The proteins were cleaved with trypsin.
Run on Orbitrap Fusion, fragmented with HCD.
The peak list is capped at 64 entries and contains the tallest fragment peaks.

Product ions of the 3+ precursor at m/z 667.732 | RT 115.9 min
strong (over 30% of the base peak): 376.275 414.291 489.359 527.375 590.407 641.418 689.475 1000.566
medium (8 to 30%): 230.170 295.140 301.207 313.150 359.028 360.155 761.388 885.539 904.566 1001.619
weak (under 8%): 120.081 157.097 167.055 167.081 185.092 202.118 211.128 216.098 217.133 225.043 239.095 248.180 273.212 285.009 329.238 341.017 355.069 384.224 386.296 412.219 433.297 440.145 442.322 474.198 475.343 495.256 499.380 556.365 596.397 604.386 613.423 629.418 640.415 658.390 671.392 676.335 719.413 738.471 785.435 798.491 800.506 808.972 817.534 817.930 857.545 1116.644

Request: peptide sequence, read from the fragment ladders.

The precursor at m/z 667.732 with charge 3+ has a neutral mass of 2000.174 Da.

With water plus a proton (19.018) as the starting point, the y ladder from the C-terminus reads:
y1 376.275: +357.257 = K(+229.16)
y2 489.359: +113.084 = L/I
y3 590.407: +101.048 = T
y4 689.475: +99.068 = V
y5 817.534: +128.059 = Q
y6 904.566: +87.032 = S
y7 1001.619: +97.053 = P
y8 1116.644: +115.025 = D
Gap between the last y ion and the whole peptide (MH+): 884.54 = residues not identified by this step

Take a proton (1.007) as the start and read the b series from the N-terminus:
b1 301.207: +300.200 = A with the terminal +229.16
b2 414.291: +113.084 = L/I
b3 527.375: +113.084 = L/I
b4 641.418: +114.043 = N
b5 738.471: +97.053 = P
b6 885.539: +147.068 = F
b7 1000.566: +115.027 = D

With a calculated mass of 2000.171 Da, [TMT6plex]-ALINPFDPSQVTIK[TMT6plex] is the matched peptide. These steps cannot tell L from I.

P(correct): 0.99
Fragment matches: 120.08 imm F; 157.10 PS-CO internal; 167.08 PS-H2O internal; 185.09 PS internal; 216.10 SQ internal; 230.17 cleaved tag; 273.21 a1; 295.14 PSQ-H2O internal; 301.21 b1; 313.15 PSQ internal; 360.16 PFD internal; 376.28 y1; 386.30 a2; 412.22 PSQV internal; 414.29 b2; 474.20 NPFD internal; 489.36 y2; 499.38 a3; 527.38 b3; 590.41 y3; 613.42 a4; 641.42 b4; 689.48 y4; 738.47 b5; 800.51 y5-NH3; 817.53 y5; 857.55 a6; 885.54 b6; 904.57 y6; 1000.57 b7; 1001.62 y7; 1116.64 y8